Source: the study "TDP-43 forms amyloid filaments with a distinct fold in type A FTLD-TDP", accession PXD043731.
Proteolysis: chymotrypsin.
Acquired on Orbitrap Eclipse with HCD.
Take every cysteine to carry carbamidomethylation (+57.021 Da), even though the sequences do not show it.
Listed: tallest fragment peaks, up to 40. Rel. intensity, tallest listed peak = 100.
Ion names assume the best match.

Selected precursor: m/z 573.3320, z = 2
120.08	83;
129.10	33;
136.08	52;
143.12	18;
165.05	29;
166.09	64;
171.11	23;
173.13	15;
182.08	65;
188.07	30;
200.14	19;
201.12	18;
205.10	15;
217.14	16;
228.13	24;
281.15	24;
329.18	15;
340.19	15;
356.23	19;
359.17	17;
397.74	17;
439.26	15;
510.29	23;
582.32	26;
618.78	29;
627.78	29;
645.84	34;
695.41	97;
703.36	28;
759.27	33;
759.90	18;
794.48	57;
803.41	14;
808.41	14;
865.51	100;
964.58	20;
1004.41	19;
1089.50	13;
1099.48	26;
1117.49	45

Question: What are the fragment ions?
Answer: 136.08 immonium Y, 182.08 y1, 281.15 y2, 340.19 int IPE, 356.23 b3, 397.74 b7(2+), 439.26 int PEIV, 510.29 int PEIVA, 582.32 b5, 695.41 b6, 794.48 b7, 865.51 b8, 964.58 b9

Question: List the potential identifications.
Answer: {"KNIPEIVAVY": "99%"}

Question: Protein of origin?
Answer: Uncharacterized protein CXorf38 (CXorf38, Q8TB03), residues 193 to 202.

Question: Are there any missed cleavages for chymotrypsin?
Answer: None.

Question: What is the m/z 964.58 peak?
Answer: m/z 964.58 is labelled b9, which refers to the first 9 residues (KNIPEIVAV), charge 1+.